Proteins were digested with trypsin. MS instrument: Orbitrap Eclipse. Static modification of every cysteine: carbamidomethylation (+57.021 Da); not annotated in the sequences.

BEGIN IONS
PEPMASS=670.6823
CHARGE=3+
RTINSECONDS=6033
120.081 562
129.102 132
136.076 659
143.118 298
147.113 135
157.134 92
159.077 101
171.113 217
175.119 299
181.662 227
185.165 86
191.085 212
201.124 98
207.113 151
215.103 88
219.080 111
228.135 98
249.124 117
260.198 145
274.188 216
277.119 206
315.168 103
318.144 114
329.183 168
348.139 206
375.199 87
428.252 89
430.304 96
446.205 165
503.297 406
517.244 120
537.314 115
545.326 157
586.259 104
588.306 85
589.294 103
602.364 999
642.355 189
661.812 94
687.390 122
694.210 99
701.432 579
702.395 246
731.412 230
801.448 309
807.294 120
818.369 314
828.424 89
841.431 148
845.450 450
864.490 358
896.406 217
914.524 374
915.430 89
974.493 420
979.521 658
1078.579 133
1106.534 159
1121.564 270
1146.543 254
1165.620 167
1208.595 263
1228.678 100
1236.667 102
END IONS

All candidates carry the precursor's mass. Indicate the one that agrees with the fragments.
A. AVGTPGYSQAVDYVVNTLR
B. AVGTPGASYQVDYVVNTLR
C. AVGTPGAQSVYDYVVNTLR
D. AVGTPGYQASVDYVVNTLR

Choose D, AVGTPGYQASVDYVVNTLR.

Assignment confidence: 99%
Marked peaks:
* 602.364 = y5+
* 136.076 = immonium Y
* 979.521 = y8+
* 701.432 = y6+
* 503.297 = y4+
* 864.490 = y7+
* 175.119 = y1+
* 143.118 = a2+
* 1146.543 = b12+
* 171.113 = b2+
* 329.183 = b4+
* 1165.620 = y10+
* 446.205 = PGYQ internal
* 841.431 = y15++
* 1078.579 = y9+
* 517.244 = PGYQA internal
* 318.144 = PGY internal
* 315.168 = VNT internal
* 1236.667 = y11+
* 159.077 = GT internal
* 228.135 = b3+
* 915.430 = b10-NH3+
* 428.252 = VNTL internal
* 215.103 = VD internal
Probable co-eluting peptide: MSFENWDAVLK (2+, m/z 670.32): y1+ 147.113, b2+ 219.080, y2+ 260.198, y4+ 430.304, y5+ 545.326, y6+ 731.412, y7+ 845.450, y8+ 974.493, y9+ 1121.564, y10+ 1208.595